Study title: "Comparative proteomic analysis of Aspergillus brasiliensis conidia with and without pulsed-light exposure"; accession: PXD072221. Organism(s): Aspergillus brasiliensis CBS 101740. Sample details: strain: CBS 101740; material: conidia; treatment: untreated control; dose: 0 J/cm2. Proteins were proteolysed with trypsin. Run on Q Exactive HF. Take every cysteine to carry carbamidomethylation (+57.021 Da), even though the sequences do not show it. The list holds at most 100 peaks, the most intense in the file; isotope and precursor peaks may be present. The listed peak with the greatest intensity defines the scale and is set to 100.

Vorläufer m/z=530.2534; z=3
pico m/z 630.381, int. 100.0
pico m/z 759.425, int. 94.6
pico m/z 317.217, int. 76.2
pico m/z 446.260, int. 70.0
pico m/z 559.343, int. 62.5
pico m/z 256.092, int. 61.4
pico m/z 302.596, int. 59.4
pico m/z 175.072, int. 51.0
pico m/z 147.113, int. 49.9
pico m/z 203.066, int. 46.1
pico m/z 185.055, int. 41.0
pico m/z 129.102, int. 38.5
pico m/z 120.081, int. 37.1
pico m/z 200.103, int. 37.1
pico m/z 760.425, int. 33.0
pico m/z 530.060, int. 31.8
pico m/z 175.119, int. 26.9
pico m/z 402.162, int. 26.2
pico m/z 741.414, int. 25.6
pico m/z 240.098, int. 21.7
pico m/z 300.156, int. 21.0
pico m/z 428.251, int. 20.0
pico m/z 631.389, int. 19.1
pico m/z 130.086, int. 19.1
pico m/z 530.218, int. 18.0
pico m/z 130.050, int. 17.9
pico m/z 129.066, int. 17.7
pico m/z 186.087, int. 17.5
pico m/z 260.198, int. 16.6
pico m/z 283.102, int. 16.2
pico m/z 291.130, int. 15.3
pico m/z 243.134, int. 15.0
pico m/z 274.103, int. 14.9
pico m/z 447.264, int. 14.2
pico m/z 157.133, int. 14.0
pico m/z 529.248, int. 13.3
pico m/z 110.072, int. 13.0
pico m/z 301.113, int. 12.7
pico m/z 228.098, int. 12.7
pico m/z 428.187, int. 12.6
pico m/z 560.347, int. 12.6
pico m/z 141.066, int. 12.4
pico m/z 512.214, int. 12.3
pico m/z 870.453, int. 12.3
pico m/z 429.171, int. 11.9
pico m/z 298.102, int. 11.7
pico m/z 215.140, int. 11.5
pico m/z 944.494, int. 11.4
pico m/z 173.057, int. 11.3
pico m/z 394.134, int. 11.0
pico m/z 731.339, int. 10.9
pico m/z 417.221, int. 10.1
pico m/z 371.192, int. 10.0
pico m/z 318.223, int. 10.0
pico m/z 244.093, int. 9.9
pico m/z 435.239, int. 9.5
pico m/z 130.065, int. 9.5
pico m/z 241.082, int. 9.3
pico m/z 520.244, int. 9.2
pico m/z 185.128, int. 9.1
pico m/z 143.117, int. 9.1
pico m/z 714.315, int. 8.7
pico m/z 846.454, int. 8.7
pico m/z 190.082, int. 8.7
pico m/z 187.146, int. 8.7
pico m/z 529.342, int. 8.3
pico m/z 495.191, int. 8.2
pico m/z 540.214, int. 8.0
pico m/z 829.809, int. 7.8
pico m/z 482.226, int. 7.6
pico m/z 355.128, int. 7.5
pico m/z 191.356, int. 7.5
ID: DSAQQDGQEALEGLK (almost certain)
PTMs: none | Molecular formula: C64H105N19O28 | Matched intensity: 69% | Protein: Uncharacterized protein (ASPBRDRAFT_119451, A0A1L9USW0) | Position in protein: 119-133 | Organism: Aspergillus brasiliensis
Ions assigned: y1 (147.11); y2 (260.20); y3 (317.22); y4 (446.26); y5 (559.34); y6 (630.38); y7 (759.43); y9 (944.49); b2 (203.07); b3 (274.10); b4 (402.16); y1-H2O (129.10); y1-NH3 (130.09); y4-H2O (428.25); y7-H2O (741.41); y8-NH3 (870.45); y8-H2O(2+) (435.24); b2-H2O (185.06); b3-H2O (256.09); b5-H2O (512.21); a2 (175.07); internal AL-CO (157.13); internal DG (173.06); internal AL (185.13); internal GQ (186.09); internal AQ (200.10); internal LE-CO (215.14); internal LE (243.13); internal QD (244.09); internal LEG (300.16); internal QDG (301.11); internal ALEG (371.19); internal QQDG (429.17); y3 isotope (318.22); y4 isotope (447.26); y5 isotope (560.35); y6 isotope (631.39); y7 isotope (760.43)